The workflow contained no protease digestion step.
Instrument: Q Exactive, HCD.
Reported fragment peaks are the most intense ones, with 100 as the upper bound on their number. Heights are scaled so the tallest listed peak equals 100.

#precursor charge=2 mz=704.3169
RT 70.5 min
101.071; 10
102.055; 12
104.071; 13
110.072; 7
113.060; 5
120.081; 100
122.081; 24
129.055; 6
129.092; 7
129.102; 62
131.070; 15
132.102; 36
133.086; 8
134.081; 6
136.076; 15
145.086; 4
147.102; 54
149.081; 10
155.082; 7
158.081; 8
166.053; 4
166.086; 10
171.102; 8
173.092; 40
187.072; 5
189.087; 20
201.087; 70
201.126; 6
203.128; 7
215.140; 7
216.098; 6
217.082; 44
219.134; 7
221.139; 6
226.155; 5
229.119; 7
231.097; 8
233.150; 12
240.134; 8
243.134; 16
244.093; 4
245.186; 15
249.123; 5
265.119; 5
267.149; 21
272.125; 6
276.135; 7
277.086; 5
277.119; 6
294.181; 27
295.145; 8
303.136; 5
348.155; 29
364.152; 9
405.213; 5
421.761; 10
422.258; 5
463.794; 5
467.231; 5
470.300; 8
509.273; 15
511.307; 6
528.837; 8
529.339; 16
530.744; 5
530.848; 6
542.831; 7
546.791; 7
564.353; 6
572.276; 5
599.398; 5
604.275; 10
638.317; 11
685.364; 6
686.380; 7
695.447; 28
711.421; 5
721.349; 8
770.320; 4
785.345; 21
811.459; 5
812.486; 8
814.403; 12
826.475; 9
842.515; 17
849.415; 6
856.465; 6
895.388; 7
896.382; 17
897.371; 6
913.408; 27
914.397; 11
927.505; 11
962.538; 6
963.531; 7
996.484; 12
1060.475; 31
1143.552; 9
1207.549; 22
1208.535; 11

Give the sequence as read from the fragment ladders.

Precursor m/z 704.3169, charge 2+, neutral mass 1406.619 Da.

Take water plus a proton (19.018) as the start and read the y series from the C-terminus:
y1 166.086: +147.068 = F
y2 294.181: +128.095 = K
y4 509.273: +215.092 = a gap, perhaps N + T, or Q + S
y5 638.317: +129.044 = E
y6 785.345: +147.028 = M(+15.99)
y7 913.408: +128.063 = Q
y8 1060.475: +147.067 = F
y9 1207.549: +147.074 = F
Delta mass, final y ion to intact peptide (MH+): 200.08 = a gap, perhaps A + E, or C + P

b ladder from the N-terminus, baseline proton = 1.007:
b2 201.087: +200.080 = a gap, perhaps A + E, or C + P
b3 348.155: +147.068 = F
b(n) 770.320: +422.165 = residues not identified by this step

Sequence with mass gaps: [200.080]FFQM(ox)E[215.092]KF.

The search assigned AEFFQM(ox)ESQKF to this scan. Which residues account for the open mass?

200.080 Da is AE, whose residues add up to 200.080.
215.092 Da is SQ, whose residues add up to 215.091.
The peptide's calculated mass is 1406.618 Da.

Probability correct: 0.99
Explained peaks: 101.071 (imm Q), 102.055 (imm E), 120.081 (imm F), 166.086 (y1), 173.092 (a2), 201.087 (b2), 294.181 (y2), 348.155 (b3), 405.213 (y3-NH3), 509.273 (y4), 530.744 (y8++), 572.276 (y9-CH4SO++), 604.275 (y9++), 638.317 (y5), 721.349 (y6-CH4SO), 770.320 (b6), 785.345 (y6), 849.415 (y7-CH4SO), 895.388 (y7-H2O), 896.382 (y7-NH3), 913.408 (y7), 996.484 (y8-CH4SO), 1060.475 (y8), 1143.552 (y9-CH4SO), 1207.549 (y9)